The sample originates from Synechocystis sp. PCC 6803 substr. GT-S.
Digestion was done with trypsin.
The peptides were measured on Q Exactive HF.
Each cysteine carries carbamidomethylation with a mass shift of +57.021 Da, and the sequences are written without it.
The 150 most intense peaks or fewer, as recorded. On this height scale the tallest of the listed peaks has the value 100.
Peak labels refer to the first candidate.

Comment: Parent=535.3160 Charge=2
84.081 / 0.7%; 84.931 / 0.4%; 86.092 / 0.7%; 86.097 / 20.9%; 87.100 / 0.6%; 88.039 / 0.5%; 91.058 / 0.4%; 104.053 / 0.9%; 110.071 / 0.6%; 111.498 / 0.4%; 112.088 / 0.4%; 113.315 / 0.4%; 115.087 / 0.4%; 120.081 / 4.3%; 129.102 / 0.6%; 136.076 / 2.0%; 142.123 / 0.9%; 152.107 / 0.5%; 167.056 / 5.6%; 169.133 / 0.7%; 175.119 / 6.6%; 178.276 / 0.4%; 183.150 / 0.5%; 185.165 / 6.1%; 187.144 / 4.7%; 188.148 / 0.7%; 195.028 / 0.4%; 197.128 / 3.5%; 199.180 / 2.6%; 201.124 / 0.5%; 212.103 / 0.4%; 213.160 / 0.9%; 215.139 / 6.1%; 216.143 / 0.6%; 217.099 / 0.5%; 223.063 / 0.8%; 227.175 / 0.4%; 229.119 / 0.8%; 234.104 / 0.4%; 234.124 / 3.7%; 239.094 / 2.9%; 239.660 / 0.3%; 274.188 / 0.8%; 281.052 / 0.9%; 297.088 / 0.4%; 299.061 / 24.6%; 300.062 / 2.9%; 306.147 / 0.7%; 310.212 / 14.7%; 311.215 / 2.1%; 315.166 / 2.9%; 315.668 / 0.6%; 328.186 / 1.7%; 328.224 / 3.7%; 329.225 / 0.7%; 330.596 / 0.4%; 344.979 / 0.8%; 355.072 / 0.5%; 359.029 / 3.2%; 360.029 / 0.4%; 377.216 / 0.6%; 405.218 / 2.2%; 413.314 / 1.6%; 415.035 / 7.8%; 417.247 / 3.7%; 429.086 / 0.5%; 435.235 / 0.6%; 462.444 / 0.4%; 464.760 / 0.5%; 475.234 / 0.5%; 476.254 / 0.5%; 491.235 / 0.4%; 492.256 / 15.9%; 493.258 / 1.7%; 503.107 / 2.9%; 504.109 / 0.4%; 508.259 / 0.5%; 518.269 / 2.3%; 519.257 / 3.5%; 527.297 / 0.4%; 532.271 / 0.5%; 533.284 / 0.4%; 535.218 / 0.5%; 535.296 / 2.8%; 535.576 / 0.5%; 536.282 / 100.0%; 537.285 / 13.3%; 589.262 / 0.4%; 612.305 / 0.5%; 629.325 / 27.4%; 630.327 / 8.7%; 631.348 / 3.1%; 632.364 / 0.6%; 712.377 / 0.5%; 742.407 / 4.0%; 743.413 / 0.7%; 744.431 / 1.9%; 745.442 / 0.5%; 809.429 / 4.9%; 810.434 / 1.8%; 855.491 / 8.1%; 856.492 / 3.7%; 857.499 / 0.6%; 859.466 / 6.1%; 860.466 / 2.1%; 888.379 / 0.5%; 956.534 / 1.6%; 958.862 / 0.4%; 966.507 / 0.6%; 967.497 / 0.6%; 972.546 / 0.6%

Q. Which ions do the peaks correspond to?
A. 175.12 is y(1) +R | 417.25 is y(3) +IE | 532.27 is y(4) +D | 629.33 is y(5) +P | 315.17 is y(5)^2 | 742.41 is y(6) +I | 855.49 is y(7) +L | 956.53 is y(8) +T | 215.14 is b(2) +LT | 328.22 is b(3) +L | 197.13 is b(2)-H2O | 310.21 is b(3)-H2O | 187.14 is a(2) | 199.18 is internal LI-CO | 201.12 is internal DI-CO | 227.18 is internal LI | 229.12 is internal DI | 86.10 is L/I immonium | 88.04 is D immonium | 112.09 is R-NH3 immonium | 87.10 is L/I immonium isotope | 188.15 is a(2) isotope | 216.14 is b(2) isotope | 311.22 is b(3)-H2O isotope | 315.67 is y(5)^2 isotope | 329.23 is b(3) isotope | 630.33 is y(5) isotope | 743.41 is y(6) isotope | 856.49 is y(7) isotope | 857.50 is y(7) 2nd isotope

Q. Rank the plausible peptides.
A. LTLIPDIER
Assignment confidence: 0.99
Close rivals: none

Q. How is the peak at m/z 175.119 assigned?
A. Ion: y(1). m/z: 175.119. Corresponds to the last residue (R), charge 1+.

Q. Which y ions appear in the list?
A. y1, y3, y4, y5, y6, y7 and y8.